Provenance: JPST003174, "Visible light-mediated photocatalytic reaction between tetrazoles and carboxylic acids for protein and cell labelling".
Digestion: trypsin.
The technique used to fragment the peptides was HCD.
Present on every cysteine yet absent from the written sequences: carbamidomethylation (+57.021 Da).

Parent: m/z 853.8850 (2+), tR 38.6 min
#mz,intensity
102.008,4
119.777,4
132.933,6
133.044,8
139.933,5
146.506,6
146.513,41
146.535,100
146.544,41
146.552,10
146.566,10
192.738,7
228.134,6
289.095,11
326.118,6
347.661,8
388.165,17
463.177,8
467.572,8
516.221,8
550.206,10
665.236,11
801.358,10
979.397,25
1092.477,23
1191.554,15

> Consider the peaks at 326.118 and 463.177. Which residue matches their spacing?
Observed difference: 137.059. Matching residue: histidine (H). Residue mass: 137.059.

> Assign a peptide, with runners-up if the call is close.
LNCQVIGASVDSHFC (confident, 99%)

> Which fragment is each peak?
326.118 (y2), 463.177 (y3), 550.206 (y4), 665.236 (y5), 979.397 (y9), 1092.477 (y10), 1191.554 (y11), 228.134 (b2), 388.165 (b3), 516.221 (b4), 133.044 (immonium C(cam))

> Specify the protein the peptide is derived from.
Peroxiredoxin-1 (PRDX1, Q5E947, Bos taurus), residues 69 to 83 (not unique: other genes encoding it, 4).